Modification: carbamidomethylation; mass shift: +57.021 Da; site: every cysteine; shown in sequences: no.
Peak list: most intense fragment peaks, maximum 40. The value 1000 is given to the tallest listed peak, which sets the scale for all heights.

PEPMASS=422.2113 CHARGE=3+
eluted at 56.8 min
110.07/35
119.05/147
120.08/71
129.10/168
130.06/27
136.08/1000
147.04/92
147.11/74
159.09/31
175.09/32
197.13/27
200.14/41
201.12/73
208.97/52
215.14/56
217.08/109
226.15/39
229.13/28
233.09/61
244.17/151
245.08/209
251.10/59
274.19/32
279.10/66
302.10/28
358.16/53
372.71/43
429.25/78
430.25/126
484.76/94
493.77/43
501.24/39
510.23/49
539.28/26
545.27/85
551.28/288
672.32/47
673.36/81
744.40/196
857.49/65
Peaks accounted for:
147.11 y1
244.17 y2
430.25 y3
545.27 y4
673.36 y5
744.40 y6
372.71 y6++
857.49 y7
429.25 y7++
493.77 y8++
551.28 y9++
279.10 b2
129.10 y1-H2O
226.15 y2-H2O
484.76 y8-H2O++
251.10 a2
200.14 int. AK
217.08 int. DE-CO
245.08 int. DE
358.16 int. DEI
501.24 int. AKDW
136.08 imm. Y
159.09 imm. W
Rank 1: YDEIAKDWPK
Assignment confidence: confident
Modifications: none
Calculated monoisotopic mass: 1263.6136 Da
Precursor error: -1.2 ppm
Explained intensity: 78%
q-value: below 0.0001
Taxon: Arabidopsis thaliana
Precursor neutral mass: 1263.612 Da

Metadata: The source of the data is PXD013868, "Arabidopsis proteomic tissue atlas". Derived from Arabidopsis thaliana. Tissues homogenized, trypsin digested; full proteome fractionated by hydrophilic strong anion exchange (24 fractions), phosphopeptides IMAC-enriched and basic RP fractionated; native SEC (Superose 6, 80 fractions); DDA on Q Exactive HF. The digest was prepared with trypsin. The fragmentation method was HCD, and the measurements were made on Q Exactive HF.